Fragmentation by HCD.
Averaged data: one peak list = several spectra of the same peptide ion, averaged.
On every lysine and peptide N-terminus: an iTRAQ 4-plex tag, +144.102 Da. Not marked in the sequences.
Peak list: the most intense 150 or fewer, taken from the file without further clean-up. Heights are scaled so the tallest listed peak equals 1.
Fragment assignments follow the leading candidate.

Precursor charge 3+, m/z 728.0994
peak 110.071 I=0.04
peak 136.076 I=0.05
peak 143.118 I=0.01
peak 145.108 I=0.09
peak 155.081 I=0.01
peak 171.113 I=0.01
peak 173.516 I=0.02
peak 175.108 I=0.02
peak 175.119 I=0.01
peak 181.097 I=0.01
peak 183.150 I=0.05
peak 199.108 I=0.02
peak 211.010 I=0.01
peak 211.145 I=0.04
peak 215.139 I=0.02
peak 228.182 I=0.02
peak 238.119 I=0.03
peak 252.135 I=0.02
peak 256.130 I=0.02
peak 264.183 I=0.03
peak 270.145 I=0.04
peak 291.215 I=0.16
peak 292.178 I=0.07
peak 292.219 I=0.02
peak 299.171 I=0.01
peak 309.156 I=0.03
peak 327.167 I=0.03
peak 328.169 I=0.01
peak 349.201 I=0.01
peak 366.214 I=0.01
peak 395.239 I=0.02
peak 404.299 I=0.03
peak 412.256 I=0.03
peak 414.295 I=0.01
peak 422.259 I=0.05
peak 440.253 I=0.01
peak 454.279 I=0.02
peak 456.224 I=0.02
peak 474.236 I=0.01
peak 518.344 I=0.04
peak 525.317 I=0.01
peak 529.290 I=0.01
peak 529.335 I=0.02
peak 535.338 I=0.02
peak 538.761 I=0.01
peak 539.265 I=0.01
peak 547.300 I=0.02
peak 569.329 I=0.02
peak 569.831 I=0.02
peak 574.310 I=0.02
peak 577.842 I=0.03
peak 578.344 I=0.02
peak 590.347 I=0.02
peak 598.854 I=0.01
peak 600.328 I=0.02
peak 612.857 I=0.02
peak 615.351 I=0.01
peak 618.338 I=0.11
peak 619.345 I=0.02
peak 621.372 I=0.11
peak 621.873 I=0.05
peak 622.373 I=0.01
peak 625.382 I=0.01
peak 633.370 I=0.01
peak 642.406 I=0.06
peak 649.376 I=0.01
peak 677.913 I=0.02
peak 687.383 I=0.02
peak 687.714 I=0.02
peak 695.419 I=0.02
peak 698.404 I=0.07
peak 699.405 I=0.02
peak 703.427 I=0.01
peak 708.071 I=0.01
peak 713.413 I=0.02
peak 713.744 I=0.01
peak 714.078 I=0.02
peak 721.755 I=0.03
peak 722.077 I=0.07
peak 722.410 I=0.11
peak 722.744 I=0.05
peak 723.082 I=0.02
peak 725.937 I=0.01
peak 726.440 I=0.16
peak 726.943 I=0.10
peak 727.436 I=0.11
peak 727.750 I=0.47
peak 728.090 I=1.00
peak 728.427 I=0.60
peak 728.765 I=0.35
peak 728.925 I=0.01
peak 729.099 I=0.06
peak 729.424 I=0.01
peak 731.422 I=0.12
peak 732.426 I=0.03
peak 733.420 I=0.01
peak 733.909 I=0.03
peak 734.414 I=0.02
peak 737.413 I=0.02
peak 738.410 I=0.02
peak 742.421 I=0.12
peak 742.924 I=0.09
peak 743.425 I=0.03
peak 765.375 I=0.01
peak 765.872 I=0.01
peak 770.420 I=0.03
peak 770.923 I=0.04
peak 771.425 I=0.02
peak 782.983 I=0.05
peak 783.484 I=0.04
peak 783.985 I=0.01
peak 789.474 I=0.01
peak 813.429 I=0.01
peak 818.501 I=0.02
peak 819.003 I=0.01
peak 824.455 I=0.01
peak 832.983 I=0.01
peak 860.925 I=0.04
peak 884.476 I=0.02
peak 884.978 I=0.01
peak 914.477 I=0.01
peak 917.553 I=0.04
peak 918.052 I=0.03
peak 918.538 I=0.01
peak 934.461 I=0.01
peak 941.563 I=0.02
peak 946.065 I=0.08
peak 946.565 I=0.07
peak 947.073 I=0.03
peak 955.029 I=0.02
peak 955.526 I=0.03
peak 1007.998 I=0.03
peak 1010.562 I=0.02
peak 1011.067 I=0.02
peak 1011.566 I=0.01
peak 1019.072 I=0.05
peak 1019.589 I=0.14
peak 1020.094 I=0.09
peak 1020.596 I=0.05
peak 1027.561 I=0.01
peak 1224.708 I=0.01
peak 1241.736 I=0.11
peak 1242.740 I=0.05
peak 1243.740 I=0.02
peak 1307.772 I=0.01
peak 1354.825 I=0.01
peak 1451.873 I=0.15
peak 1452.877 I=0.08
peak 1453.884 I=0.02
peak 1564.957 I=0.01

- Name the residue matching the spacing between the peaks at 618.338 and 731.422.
  With a residue mass of 113.084, leucine or isoleucine (L/I) matches the gap of 113.084.

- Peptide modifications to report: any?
  Nope.

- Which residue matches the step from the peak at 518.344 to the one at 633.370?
  Between the peaks lies a gap of 115.026, matching aspartate (D), for which the residue mass is 115.027.

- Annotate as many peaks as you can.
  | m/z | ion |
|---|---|
| 291.215 | y_1 |
| 404.299 | y_2 |
| 518.344 | y_3 |
| 633.370 | y_4 |
| 789.474 | y_5 |
| 395.239 | y_5++ |
| 1241.736 | y_9 |
| 621.372 | y_9++ |
| 1354.825 | y_10 |
| 677.913 | y_10++ |
| 1451.873 | y_11 |
| 726.440 | y_11++ |
| 1564.957 | y_12 |
| 782.983 | y_12++ |
| 818.501 | y_13++ |
| 917.553 | y_15++ |
| 946.065 | y_16++ |
| 292.178 | b_1 |
| 349.201 | b_2 |
| 547.300 | b_4 |
| 618.338 | b_5 |
| 731.422 | b_6 |
| 941.563 | b_8 |
| 832.983 | b_14++ |
| 615.351 | y_4-H2O |
| 1224.708 | y_9-NH3 |
| 612.857 | y_9-NH3++ |
| 529.290 | b_4-H2O |
| 600.328 | b_5-H2O |
| 713.413 | b_6-H2O |
| 264.183 | a_1 |
| 590.347 | a_5 |
| 703.427 | a_6 |
| 155.081 | int. GP |
| 171.113 | int. PT-CO |
| 181.097 | int. PT-H2O |
| 183.150 | int. IP-CO |
| 199.108 | int. PT |
| 211.145 | int. IP |
| 238.119 | int. GPT-H2O |
| 252.135 | int. PTA-H2O |
| 256.130 | int. GPT |
| 270.145 | int. PTA |
| 327.167 | int. GPTA |
| 145.108 | cleaved tag |
| 292.219 | y_1 isotope |
| 619.345 | b_5 isotope |
| 621.873 | y_9++ isotope |
| 622.373 | y_9++ 2nd isotope |
| 726.943 | y_11++ isotope |
| 727.436 | y_11++ 2nd isotope |
| 732.426 | b_6 isotope |
| 733.420 | b_6 2nd isotope |
| 783.484 | y_12++ isotope |
| 783.985 | y_12++ 2nd isotope |
| 819.003 | y_13++ isotope |
| 918.052 | y_15++ isotope |
| 946.565 | y_16++ isotope |
| 947.073 | y_16++ 2nd isotope |
| 1242.740 | y_9 isotope |
| 1243.740 | y_9 2nd isotope |
| 1452.877 | y_11 isotope |
| 1453.884 | y_11 2nd isotope |

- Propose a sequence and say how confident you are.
  FGPTAIPLPLLERDNIK
Posterior probability: 0.99
Next best: n/a

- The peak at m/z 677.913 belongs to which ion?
  What appears at m/z 677.913 is y_10++, namely the last 10 residues (LPLLERDNIK), charge 2+.